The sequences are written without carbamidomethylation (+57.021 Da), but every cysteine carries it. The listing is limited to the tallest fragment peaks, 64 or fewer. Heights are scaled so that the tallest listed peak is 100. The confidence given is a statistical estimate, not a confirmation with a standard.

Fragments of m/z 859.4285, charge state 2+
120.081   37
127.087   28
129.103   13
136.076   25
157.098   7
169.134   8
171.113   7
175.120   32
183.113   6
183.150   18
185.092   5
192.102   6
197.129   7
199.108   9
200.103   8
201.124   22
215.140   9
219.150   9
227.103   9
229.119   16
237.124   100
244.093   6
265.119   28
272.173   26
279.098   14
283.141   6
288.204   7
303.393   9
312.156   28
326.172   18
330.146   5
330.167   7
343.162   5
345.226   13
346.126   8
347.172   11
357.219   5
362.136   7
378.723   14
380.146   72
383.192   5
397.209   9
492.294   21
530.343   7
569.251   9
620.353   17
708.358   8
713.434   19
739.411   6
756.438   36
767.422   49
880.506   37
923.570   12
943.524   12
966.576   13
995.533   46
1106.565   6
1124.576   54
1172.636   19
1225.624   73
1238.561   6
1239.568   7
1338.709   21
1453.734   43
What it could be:
1. TYDLTEDIFQFGIR | confident
Mods: none | Error: +3.8 ppm | Explained intensity: 67% | Cleavages seen: 12 of 13 | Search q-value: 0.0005 | Measured neutral mass: 1716.842 Da | Order not fixed by the main ion series: T1-Y2
Peak assignments:
120.081   37 immonium F
127.087   28 ?
129.103   13 ?
136.076   25 immonium Y
157.098   7 ?
169.134   8 ?
171.113   7 int(GI)
175.120   32 y1
183.113   6 ?
183.150   18 ?
185.092   5 ?
192.102   6 ?
197.129   7 int(LT-H2O)
199.108   9 ?
200.103   8 ?
201.124   22 int(DL-CO)
215.140   9 int(LT)
219.150   9 ?
227.103   9 ?
229.119   16 int(DL)
237.124   100 a2
244.093   6 ?
265.119   28 b2
272.173   26 ?
279.098   14 int(YD)
283.141   6 ?
288.204   7 y2
303.393   9 ?
312.156   28 int(DLT-H2O)
326.172   18 ?
330.146   5 ?
330.167   7 int(DLT)
343.162   5 ?
345.226   13 y3
346.126   8 int(TED)
347.172   11 ?
357.219   5 ?
362.136   7 b3-H2O
378.723   14 ?
380.146   72 b3
383.192   5 ?
397.209   9 ?
492.294   21 y4
530.343   7 ?
569.251   9 ?
620.353   17 y5
708.358   8 ?
713.434   19 ?
739.411   6 ?
756.438   36 ?
767.422   49 y6
880.506   37 y7
923.570   12 ?
943.524   12 ?
966.576   13 ?
995.533   46 y8
1106.565   6 y9-H2O
1124.576   54 y9
1172.636   19 ?
1225.624   73 y10
1238.561   6 ?
1239.568   7 ?
1338.709   21 y11
1453.734   43 y12

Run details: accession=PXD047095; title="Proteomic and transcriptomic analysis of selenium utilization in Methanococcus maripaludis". The sample was taken from Methanococcus maripaludis. The digesting enzyme was trypsin. Acquired on Q Exactive with HCD.